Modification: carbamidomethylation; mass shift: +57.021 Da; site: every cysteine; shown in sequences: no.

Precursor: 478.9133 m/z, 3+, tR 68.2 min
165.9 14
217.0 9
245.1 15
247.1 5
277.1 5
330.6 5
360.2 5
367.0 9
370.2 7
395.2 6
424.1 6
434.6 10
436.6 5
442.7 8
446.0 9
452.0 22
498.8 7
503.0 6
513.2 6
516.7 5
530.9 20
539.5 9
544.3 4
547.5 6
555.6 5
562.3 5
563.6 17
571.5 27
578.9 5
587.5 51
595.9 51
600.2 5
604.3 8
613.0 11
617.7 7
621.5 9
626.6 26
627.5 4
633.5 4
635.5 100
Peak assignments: 165.9 (y1), 539.5 (y9(2+)), 595.9 (y10(2+)), 245.1 (b2), 571.5 (b10(2+)), 635.5 (b11(2+)), 277.1 (y2-NH3), 217.0 (a2)
Best hit: DELEKAVRSIQM(ox) (fairly confident)
Calculated monoisotopic mass: 1433.7184 Da; Error: -0.2 ppm; Explained intensity: 43%; From protein: Elongation factor 1-beta (tef5, O74173); Taxon: Schizosaccharomyces pombe; Observed mass: 1433.718 Da; Order not fixed by the main ion series: D1-E2, E4-I10

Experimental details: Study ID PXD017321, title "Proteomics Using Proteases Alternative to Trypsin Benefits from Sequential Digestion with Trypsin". The material is from Schizosaccharomyces pombe OY26. The sample: strain: oy26; material: whole cell lysate; extract: in-gel digest with AspN. Proteolysis was carried out with Asp-N. The measurements used LTQ Orbitrap Elite as the mass spectrometer and CID for fragmentation. MS2 resolution: low (0.5 m/z tolerance).